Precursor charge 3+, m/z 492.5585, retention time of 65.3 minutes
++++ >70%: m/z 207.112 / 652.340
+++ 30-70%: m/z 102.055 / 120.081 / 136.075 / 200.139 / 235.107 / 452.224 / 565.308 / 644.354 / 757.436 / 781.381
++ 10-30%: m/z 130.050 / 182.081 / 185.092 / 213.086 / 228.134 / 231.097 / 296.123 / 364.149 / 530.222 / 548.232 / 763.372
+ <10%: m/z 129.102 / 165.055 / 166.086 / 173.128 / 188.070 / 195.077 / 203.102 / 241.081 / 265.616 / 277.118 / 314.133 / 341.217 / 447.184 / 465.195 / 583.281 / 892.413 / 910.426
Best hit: SFETTEESLRNY (confidence 0.99)
Mods: none
Chemical formula: C63H94N16O25
Calculated mass: 1474.6576 Da
Intensity explained: 74%
Bond coverage: 10 of 11
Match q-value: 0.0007
Organism: Homo sapiens
Precursor neutral mass: 1474.654 Da
Interpreted peaks: 102.055 [imm. E] | 120.081 [imm. F] | 136.075 [imm. Y] | 182.081 [y1] | 185.092 [internal-TT-H2O] | 203.102 [internal-TT] | 207.112 [a2] | 213.086 [internal-ET-H2O] | 231.097 [internal-ET] | 235.107 [b2] | 277.118 [internal-FE] | 296.123 [y2] | 364.149 [b3] | 447.184 [b4-H2O] | 452.224 [y3] | 465.195 [b4] | 548.232 [b5-H2O] | 565.308 [y4] | 652.340 [y5] | 763.372 [y6-H2O] | 781.381 [y6] | 892.413 [y7-H2O] | 910.426 [y7]

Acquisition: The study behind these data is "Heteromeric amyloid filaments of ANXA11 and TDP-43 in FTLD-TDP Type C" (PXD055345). The sample derives from Homo sapiens. Experimental condition: material: prefrontal cortex, sarkosyl-insoluble filament extract; clinical group: FTLD-TDP type C; extract: sarkosyl-insoluble, chymotrypsin digest; fraction: 1. Digestion was done with chymotrypsin. Peptides were fragmented with HCD and the spectra were recorded on Q Exactive Plus.